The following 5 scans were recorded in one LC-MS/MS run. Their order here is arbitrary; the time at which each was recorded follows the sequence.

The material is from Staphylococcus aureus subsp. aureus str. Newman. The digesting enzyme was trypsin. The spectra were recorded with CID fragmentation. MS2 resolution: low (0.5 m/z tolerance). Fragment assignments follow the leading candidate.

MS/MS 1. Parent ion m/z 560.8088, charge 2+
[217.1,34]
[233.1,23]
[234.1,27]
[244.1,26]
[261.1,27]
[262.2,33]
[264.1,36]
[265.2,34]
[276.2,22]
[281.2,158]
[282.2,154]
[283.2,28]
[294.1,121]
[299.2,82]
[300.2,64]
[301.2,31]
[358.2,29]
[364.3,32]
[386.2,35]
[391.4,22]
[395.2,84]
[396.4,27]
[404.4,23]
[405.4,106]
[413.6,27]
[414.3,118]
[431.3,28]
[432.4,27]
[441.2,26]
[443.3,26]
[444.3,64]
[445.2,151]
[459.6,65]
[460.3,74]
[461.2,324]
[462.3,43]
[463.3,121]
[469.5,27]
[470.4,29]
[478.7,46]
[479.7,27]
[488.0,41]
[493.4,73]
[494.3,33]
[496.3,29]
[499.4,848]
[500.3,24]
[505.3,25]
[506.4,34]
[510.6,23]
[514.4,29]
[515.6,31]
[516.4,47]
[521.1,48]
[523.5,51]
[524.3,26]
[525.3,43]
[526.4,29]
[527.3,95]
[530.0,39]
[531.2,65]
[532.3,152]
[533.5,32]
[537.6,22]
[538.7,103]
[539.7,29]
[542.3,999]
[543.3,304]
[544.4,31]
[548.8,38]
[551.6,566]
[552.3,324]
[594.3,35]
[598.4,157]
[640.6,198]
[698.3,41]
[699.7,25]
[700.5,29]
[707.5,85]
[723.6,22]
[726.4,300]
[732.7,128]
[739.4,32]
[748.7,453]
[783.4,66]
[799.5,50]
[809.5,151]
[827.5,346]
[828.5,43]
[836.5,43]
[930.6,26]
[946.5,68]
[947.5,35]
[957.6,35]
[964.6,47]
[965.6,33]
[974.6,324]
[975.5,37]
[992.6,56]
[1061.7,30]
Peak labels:
- y2-H2O, 276.2
- y2, 294.1
- a3, 386.2
- y3, 395.2
- y3 M+1, 396.4
- b3, 414.3
- y4-H2O, 505.3
- b4, 527.3
- precursor-H2O^2+, 551.6
- y5, 594.3
- b5, 598.4
- y6, 707.5
- b6, 726.4
- b7-H2O, 809.5
- b7, 827.5
- b7 M+1, 828.5
- y7, 836.5
- b8-NH3, 957.6
- y8, 964.6
- y8 M+1, 965.6
- b8, 974.6
- b8 M+1, 975.5
Putative peptide: RQELAQTFK (confident, 99%)
Retention time: 28.1 min

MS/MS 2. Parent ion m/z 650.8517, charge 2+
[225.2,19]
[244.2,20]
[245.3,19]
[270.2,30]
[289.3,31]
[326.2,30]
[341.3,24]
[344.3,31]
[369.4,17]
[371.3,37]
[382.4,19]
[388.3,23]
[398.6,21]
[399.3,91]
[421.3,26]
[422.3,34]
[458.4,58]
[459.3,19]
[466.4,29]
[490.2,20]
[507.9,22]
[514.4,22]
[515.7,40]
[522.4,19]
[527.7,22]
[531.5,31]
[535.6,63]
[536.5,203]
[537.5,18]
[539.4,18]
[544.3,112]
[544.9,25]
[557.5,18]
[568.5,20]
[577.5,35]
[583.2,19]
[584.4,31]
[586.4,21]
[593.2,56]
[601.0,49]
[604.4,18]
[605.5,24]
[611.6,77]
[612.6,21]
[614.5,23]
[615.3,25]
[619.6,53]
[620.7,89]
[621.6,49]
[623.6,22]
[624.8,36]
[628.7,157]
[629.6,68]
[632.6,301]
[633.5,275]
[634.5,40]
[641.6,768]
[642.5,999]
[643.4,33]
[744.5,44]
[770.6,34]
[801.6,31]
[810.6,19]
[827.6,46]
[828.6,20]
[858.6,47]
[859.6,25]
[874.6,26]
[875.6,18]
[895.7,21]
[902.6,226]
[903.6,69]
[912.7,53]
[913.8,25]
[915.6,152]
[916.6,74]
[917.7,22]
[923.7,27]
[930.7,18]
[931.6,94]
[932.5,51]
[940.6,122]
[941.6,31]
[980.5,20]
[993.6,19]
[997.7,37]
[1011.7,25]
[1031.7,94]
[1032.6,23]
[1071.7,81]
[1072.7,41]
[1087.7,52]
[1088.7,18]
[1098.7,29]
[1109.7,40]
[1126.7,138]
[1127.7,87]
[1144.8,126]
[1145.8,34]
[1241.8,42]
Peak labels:
- y3-NH3, 344.3
- a3, 371.3
- b3-NH3, 382.4
- b3, 399.3
- y5-NH3, 514.4
- y5, 531.5
- b5-H2O, 539.4
- precursor-H2O^2+, 641.6
- y7, 744.5
- b7, 770.6
- y9, 902.6
- y9 M+1, 903.6
- a9, 912.7
- b9-NH3, 923.7
- b9, 940.6
- b9 M+1, 941.6
- b10, 997.7
- y10, 1031.7
- y10 M+1, 1032.6
- a11, 1098.7
- b11-NH3, 1109.7
- b11, 1126.7
- b11 M+1, 1127.7
- y11, 1144.8
- y11 M+1, 1145.8
Putative peptide: RIEGTVNGIGER (confident, 99%)
Retention time: 35.6 min

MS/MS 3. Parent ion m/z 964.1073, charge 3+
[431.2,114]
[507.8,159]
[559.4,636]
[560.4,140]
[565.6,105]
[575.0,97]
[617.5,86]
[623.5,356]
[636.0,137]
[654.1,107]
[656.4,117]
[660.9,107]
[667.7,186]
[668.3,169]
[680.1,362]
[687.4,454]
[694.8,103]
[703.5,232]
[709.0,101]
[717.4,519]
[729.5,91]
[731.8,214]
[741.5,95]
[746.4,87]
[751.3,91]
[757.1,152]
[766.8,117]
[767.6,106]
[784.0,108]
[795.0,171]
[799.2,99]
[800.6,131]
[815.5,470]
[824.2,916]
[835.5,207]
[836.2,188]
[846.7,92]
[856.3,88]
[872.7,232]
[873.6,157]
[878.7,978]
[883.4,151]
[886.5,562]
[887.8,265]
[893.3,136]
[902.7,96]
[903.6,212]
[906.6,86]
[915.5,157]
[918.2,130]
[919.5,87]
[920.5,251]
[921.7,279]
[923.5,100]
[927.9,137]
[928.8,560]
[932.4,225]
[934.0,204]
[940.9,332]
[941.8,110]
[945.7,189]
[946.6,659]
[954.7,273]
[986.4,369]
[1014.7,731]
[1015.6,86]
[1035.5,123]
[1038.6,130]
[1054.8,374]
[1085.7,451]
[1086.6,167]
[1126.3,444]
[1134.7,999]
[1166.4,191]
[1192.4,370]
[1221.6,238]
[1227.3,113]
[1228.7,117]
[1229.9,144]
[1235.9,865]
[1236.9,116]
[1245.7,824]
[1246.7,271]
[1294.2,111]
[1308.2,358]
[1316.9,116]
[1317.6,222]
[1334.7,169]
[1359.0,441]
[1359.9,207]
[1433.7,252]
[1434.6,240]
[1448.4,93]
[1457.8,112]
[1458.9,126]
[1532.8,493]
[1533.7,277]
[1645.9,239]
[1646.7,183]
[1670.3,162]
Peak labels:
- y5, 559.4
- y5 M+1, 560.4
- b6 or y12^2+, 623.5
- y13^2+, 680.1
- y6, 687.4
- b13^2+, 717.4
- y14^2+, 729.5
- y21^3+, 757.1
- y7, 815.5
- y16^2+, 835.5
- y24^3+, 878.7
- y8, 886.5
- y17^2+, 893.3
- b16^2+, 903.6
- b8, 920.5
- y18^2+, 928.8
- y19^2+, 986.4
- y10, 1014.7
- y10 M+1, 1015.6
- b9, 1035.5
- b20^2+, 1038.6
- y20^2+, 1054.8
- y11, 1085.7
- y11 M+1, 1086.6
- y21^2+, 1134.7
- y22^2+, 1192.4
- b11, 1221.6
- y12-NH3, 1228.7
- y23^2+, 1235.9
- y12, 1245.7
- y12 M+1, 1246.7
- b25^2+, 1308.2
- b12, 1334.7
- b26^2+, 1359.0
- b13, 1433.7
- b13 M+1, 1434.6
- y14, 1457.8
- y14 M+1, 1458.9
- b14, 1532.8
- b14 M+1, 1533.7
- b15, 1645.9
- b15 M+1, 1646.7
Putative peptide: AGEYSDC(cam)HDADLVVIC(cam)AGAAQKPGETR (confident, 99%)
Retention time: 72.7 min

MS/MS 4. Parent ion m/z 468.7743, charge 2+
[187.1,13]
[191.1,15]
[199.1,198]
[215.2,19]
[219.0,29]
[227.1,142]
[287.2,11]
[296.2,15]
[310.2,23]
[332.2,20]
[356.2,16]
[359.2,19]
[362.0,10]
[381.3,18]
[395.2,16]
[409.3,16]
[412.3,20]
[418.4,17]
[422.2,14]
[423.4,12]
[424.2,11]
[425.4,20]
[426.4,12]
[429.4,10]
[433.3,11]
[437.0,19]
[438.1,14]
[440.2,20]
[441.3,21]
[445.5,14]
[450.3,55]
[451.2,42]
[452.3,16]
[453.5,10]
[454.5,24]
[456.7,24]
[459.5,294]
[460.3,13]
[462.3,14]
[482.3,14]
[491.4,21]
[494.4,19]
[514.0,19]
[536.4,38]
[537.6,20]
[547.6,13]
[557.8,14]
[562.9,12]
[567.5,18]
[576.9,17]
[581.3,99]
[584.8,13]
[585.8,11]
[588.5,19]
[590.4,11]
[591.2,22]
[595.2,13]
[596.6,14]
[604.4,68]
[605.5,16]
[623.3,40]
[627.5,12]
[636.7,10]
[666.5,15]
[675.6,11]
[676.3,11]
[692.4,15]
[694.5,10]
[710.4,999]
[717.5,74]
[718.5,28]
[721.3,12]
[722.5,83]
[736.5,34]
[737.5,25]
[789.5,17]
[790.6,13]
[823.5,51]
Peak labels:
- a2, 199.1
- b2, 227.1
- y2, 310.2
- y7^2+, 412.3
- precursor-H2O^2+, 459.5
- y5, 581.3
- y6, 710.4
- y7, 823.5
Putative peptide: LIESLAYK (confident, 99%)
Retention time: 59.9 min

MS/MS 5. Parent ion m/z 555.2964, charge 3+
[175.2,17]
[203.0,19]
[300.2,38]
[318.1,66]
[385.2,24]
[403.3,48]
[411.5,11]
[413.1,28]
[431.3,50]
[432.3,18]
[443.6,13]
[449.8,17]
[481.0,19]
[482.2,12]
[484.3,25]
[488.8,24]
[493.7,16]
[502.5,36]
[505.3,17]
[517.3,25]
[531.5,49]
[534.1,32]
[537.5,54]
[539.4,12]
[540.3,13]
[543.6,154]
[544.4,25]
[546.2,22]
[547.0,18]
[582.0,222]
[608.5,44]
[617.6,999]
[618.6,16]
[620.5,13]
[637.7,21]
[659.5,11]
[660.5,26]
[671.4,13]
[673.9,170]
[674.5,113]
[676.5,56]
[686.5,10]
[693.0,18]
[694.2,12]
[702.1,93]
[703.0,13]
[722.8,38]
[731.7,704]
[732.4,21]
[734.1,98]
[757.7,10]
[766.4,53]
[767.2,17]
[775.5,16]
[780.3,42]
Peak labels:
- b3-H2O, 300.2
- b3, 318.1
- b4, 431.3
- b4 M+1, 432.3
- b5-H2O, 484.3
- b5, 502.5
- y10^2+, 531.5
- b11-H2O^2+ or y5-H2O, 543.6
- y11^2+, 582.0
- y12^2+, 617.6
- y6, 660.5
- y14^2+, 731.7
Putative peptide: DSDIATTATKVELATK (confident, 99%)
Retention time: 72.8 min